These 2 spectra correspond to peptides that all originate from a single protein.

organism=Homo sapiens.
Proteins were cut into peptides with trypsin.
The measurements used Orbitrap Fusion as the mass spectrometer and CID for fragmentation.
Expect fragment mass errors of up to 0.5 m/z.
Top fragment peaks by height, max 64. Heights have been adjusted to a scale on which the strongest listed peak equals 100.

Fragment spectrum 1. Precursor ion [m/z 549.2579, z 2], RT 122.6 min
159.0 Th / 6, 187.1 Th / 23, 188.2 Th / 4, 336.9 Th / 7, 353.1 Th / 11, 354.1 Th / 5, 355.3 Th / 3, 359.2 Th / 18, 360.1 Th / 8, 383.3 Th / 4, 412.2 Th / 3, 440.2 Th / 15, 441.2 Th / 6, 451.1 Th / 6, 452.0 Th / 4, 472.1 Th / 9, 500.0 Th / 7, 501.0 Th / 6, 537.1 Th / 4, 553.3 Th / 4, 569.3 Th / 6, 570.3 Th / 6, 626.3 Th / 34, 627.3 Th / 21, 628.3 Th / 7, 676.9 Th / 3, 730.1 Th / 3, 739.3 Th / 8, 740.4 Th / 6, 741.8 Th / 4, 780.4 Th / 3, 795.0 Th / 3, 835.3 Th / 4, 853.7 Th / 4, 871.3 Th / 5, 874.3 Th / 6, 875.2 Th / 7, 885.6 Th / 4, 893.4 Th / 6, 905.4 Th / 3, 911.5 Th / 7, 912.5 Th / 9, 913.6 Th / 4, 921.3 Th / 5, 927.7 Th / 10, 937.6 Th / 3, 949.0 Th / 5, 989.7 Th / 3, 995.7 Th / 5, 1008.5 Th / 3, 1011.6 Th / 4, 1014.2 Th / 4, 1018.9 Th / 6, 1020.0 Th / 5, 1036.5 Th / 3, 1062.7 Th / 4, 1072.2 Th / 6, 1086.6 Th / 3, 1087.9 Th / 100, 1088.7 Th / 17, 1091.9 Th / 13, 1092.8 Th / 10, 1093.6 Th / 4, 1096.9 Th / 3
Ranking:
1) DGWLGPGPMPA - 99%
Labelled peaks:
m/z 187.1: y2
m/z 569.3: y6
m/z 626.3: y7
m/z 739.3: y8
m/z 359.2: b3
m/z 780.4: b8
m/z 911.5: b9
m/z 1008.5: b10
m/z 893.4: b9-H2O
m/z 472.1: b4 or y5
m/z 159.0: immonium W

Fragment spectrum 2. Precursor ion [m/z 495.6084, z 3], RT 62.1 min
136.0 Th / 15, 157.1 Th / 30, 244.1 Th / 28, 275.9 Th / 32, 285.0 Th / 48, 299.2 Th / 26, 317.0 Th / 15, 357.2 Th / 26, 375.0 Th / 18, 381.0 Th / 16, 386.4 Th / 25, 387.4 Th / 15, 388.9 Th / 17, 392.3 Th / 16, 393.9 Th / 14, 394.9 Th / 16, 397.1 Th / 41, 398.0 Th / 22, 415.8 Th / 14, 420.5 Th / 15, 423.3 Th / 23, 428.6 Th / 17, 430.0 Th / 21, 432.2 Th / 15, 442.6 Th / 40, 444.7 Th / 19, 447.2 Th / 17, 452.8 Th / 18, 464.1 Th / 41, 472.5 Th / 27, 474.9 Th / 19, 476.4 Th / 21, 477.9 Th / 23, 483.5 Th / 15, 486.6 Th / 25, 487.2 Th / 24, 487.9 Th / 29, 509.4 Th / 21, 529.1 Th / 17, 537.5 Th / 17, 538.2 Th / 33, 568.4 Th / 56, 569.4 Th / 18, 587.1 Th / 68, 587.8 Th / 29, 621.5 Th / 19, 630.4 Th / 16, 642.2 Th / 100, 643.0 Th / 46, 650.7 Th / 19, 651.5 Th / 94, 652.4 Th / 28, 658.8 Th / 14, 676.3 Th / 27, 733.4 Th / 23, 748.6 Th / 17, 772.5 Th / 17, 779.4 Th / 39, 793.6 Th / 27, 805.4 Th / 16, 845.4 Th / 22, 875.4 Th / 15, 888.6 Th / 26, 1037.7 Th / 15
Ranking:
1) ALQVDADGFPVKPK - 99%
Labelled peaks:
m/z 244.1: y2
m/z 568.4: y5
m/z 772.5: y7
m/z 444.7: y8++
m/z 537.5: y10++
m/z 587.1: y11++
m/z 650.7: y12++
m/z 357.2: b7++
m/z 621.5: b12++
m/z 157.1: a2
m/z 285.0: a3 or y5++
m/z 569.4: y5 13C

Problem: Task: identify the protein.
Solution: Isoform 3 of Ligand-dependent corepressor (LCOR, Q96JN0-3).